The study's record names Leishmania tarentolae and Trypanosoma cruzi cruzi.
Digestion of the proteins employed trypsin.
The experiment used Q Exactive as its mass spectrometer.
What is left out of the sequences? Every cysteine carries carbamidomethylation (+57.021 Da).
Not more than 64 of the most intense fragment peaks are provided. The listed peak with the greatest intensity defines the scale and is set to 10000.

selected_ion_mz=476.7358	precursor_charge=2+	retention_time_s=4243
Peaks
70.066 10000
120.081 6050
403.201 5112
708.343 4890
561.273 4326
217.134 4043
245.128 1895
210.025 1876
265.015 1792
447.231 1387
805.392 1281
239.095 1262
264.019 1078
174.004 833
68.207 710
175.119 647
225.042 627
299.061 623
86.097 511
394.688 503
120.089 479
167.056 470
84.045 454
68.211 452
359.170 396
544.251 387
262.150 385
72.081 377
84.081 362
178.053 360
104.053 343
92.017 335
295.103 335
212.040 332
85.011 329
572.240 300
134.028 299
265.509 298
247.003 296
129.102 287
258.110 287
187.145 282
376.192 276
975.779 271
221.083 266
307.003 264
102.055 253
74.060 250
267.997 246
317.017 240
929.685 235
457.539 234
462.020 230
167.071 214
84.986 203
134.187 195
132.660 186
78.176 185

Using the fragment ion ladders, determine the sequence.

The precursor m/z of 476.7358 at charge 2+ translates to a neutral mass of 951.457 Da.

y ions read from the C-terminal end; the starting point is water plus a proton (19.018):
y1 175.119: +156.101 = R
y2 262.150: +87.031 = S
y3 376.192: +114.042 = N
y4 447.231: +71.039 = A
y5 561.273: +114.042 = N
y6 708.343: +147.070 = F
y7 805.392: +97.049 = P
Taking the last y ion from MH+ leaves 147.07 = F

The matched sequence, FPFNANSR, has a theoretical mass of 951.456 Da.

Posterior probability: 99%
Peak identities:
- immonium P, 70.07
- immonium F, 120.08
- y1, 175.12
- a2, 217.13
- b2, 245.13
- y2, 262.15
- y3-17, 359.17
- y3, 376.19
- y7-17^2+, 394.69
- y7^2+, 403.20
- y4, 447.23
- y5-17, 544.25
- y5, 561.27
- y6, 708.34
- y7, 805.39